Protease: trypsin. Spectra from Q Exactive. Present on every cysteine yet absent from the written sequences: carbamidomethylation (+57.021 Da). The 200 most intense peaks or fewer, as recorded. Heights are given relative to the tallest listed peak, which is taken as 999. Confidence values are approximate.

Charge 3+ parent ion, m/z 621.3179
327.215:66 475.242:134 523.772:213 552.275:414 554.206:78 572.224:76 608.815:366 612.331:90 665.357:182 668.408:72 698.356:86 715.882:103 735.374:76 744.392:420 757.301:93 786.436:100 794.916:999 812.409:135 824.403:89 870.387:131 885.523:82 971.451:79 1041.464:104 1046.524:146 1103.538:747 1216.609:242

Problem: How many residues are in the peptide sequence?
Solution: It has 17 residues.

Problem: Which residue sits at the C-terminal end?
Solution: Arginine, i.e. R.

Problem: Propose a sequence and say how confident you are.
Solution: {"SWTGTIIGPHNTVHEGR": 0.99}

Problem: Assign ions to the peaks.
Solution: y6 = 698.356, y7 = 812.409, y8^2+ = 475.242, y9 = 1046.524, y10 = 1103.538, y10^2+ = 552.275, y11 = 1216.609, y11^2+ = 608.815, y12^2+ = 665.357, y13^2+ = 715.882, y14^2+ = 744.392, y15^2+ = 794.916

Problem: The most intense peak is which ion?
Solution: m/z: 794.916 | Ion: y15^2+ | Description: the last 15 residues (TGTIIGPHNTVHEGR), charge 2+

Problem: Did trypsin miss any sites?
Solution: Missed sites: 0.

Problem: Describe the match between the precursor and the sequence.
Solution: Using the theoretical m/z of 621.3150, one obtains an error of +4.7 ppm.